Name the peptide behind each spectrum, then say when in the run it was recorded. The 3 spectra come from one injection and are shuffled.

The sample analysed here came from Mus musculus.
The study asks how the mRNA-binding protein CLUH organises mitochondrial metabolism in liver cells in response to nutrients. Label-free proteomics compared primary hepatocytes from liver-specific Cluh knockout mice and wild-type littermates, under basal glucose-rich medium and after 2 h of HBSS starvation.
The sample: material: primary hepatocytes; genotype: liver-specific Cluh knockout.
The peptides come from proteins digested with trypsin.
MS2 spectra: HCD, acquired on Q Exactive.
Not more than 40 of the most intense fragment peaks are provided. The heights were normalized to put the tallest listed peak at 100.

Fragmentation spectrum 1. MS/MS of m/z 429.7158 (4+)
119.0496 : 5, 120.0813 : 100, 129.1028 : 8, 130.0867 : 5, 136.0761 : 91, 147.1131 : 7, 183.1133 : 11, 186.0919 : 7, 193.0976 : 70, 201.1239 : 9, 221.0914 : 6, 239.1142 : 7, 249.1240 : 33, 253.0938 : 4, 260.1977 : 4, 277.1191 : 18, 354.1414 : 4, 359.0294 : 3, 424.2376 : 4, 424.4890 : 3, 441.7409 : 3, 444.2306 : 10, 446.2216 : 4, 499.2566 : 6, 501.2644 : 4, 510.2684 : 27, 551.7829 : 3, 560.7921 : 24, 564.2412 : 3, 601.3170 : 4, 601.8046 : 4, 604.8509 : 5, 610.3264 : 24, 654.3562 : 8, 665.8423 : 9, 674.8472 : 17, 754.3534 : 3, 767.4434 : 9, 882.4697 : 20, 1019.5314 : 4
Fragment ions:
Imm-F: 120.0813
Imm-Y: 136.0761
a2+: 193.0976
FE-CO internal: 249.1240
y8++: 510.2684
y9++: 560.7921
y10++: 610.3264
y7+: 882.4697
FE internal: 277.1191
y11++: 674.8472
VT-H2O internal: 183.1133
y11-H2O++: 665.8423
y6+: 767.4434
VT internal: 201.1239
y5+: 654.3562
y1-H2O+: 129.1028
TH internal: 239.1142
y1+: 147.1131
b2+: 221.0914
y12+++: 499.2566
y1-NH3+: 130.0867
HD internal: 253.0938
y8+: 1019.5314
THD internal: 354.1414
y8-H2O++: 501.2644
y10-H2O++: 601.3170
y7++: 441.7409
y9-H2O++: 551.7829
What it could be:
1) GYFEVTHDITRYSK 99%
Elution time: 94.1 minutes

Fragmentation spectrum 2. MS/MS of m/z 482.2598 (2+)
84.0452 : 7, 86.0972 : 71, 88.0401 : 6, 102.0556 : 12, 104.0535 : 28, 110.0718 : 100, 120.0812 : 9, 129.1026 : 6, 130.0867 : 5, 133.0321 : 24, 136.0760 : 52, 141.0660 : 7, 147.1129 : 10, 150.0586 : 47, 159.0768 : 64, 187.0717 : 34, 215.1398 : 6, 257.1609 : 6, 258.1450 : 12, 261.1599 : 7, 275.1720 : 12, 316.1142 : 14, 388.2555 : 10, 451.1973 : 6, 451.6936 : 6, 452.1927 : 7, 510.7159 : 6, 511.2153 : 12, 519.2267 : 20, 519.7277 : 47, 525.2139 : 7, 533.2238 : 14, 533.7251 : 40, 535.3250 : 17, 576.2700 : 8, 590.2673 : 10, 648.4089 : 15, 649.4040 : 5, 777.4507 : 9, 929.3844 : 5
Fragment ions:
Imm-L/I: 86.0972
a2+: 159.0768
b2+: 187.0717
y4+: 535.3250
y5+: 648.4089
b3+: 316.1142
y2+: 275.1720
y2-NH3+: 258.1450
y3+: 388.2555
y1+: 147.1129
Imm-F: 120.0812
y6+: 777.4507
b5+: 576.2700
Imm-Q-NH3: 84.0452
y2-H2O+: 257.1609
y1-H2O+: 129.1026
a1+: 88.0401
y1-NH3+: 130.0867
What it could be:
1) DAQ[+0.9840]LFIQK 99%
Elution time: 90.3 minutes

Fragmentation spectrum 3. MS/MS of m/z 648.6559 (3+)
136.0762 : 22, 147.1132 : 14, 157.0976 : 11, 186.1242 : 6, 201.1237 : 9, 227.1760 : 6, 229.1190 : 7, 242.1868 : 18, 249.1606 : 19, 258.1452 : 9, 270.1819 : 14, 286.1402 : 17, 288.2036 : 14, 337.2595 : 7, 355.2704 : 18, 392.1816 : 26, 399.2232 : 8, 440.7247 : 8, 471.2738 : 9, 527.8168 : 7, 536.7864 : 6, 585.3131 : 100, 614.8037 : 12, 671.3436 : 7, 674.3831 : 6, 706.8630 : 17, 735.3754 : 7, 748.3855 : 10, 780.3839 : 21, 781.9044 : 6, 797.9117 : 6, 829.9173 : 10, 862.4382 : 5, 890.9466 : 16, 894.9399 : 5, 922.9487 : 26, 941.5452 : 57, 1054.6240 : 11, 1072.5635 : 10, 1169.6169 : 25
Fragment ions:
y16++: 922.9487
y13++: 780.3839
y12++: 706.8630
b3+: 286.1402
y16-CH4SO++: 890.9466
y1+: 147.1132
y10++: 614.8037
b2+: 157.0976
y13-CH4SO++: 748.3855
y14++: 829.9173
a3+: 258.1452
y11++: 671.3436
y14-CH4SO++: 797.9117
What it could be:
1) VGEVM[+15.9949]AIGRTFEESFQK 99%
Elution time: 132.7 minutes